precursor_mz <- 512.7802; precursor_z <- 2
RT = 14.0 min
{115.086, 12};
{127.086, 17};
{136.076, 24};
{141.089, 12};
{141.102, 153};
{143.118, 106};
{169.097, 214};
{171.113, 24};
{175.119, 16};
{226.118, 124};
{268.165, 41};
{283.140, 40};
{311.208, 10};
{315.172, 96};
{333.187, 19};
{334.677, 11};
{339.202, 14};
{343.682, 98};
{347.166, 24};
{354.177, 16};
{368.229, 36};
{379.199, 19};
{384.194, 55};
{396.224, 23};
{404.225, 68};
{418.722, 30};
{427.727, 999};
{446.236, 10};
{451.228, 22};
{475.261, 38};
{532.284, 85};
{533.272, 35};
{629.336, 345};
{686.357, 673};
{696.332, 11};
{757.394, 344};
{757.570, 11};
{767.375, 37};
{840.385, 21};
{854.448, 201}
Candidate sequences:
1. GLPAGPGAATGR: very strong
Mods: none | Molecular formula: C43H73N15O14 | Calculated monoisotopic mass: 1023.5461 Da | Explained intensity: 93% | Cleavages seen: 9 of 11 | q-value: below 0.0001 | Source protein: Pyruvate, phosphate dikinase (Amuc_1974, B2UNS1) | Residues: 419-430 | Stretches of unproven order: G1-L2, T10-G11
Marked peaks:
{115.086, 12} unknown;
{127.086, 17} unknown;
{136.076, 24} unknown;
{141.089, 12} unknown;
{141.102, 153} int. PA-CO;
{143.118, 106} a2;
{169.097, 214} int. PA;
{171.113, 24} b2;
{175.119, 16} y1;
{226.118, 124} int. PAG;
{268.165, 41} b3;
{283.140, 40} int. AGPG;
{311.208, 10} a4;
{315.172, 96} y7²⁺;
{333.187, 19} y3;
{334.677, 11} y8-H2O²⁺;
{339.202, 14} b4;
{343.682, 98} y8²⁺;
{347.166, 24} unknown;
{354.177, 16} unknown;
{368.229, 36} a5;
{379.199, 19} y9²⁺;
{384.194, 55} unknown;
{396.224, 23} b5;
{404.225, 68} y4;
{418.722, 30} y10-H2O²⁺;
{427.727, 999} y10²⁺;
{446.236, 10} unknown;
{451.228, 22} int. PAGPGA;
{475.261, 38} y5;
{532.284, 85} y6;
{533.272, 35} unknown;
{629.336, 345} y7;
{686.357, 673} y8;
{696.332, 11} unknown;
{757.394, 344} y9;
{757.570, 11} unknown;
{767.375, 37} unknown;
{840.385, 21} unknown;
{854.448, 201} y10
Another precursor seems to contribute: ERVPNEDYSVGDR (3+, m/z 512.57): 347.17 y3 | 446.24 y4 | 696.33 y6 | 840.39 b7

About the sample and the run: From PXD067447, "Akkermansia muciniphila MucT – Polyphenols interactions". Sample source (organism): Akkermansia muciniphila ATCC BAA-835. Sample conditions: strain: MucT (ATCC BAA-835); material: cells; medium: basal medium; treatment: vehicle control; time: 21 h. Digest: trypsin. MS instrument: Orbitrap Exploris 480 | fragmentation: HCD.